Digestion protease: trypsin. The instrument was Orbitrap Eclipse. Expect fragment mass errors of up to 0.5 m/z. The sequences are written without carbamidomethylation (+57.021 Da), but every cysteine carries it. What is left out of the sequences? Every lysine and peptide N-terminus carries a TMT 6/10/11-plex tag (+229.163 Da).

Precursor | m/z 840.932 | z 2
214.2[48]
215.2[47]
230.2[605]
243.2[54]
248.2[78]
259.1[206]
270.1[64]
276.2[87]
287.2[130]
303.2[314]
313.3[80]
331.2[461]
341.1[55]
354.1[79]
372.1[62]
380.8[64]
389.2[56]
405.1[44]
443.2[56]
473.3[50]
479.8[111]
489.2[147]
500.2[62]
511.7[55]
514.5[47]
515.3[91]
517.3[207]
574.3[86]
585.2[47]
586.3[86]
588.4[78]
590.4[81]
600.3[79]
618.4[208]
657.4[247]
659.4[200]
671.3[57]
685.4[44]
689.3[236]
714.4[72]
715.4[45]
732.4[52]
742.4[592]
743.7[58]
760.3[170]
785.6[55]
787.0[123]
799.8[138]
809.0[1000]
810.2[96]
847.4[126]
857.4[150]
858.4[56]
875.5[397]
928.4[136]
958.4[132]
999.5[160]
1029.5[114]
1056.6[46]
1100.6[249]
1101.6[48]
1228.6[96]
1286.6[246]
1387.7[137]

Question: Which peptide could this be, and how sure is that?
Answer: TWTAADM[Oxidation]AAQITR
Confidence in the match: 99%

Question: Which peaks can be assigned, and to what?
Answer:
y2-NH3	259.1
y2	276.2
a1	303.2
b1	331.2
y3-NH3	372.1
y3	389.2
a2	489.2
y4 or b2	517.3
y5	588.4
a3	590.4
b3-H2O	600.3
b3	618.4
y6	659.4
b4-H2O	671.3
b4	689.3
a5	732.4
b5-H2O	742.4
b5	760.3
a6	847.4
b6-H2O	857.4
b6	875.5
b11-H2O	1387.7

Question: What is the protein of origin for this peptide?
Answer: H-2 class I histocompatibility antigen, D-B alpha chain (H2-D1, P01899), residues 156 to 168; the same sequence is also encoded elsewhere (other genes: 12).

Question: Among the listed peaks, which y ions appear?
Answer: y2, y3, y5 and y6.

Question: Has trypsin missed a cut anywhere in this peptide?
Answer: None were missed.

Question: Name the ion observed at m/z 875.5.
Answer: The identity of the m/z 875.5 peak is b6: the first 6 residues (TWTAAD), charge 1+.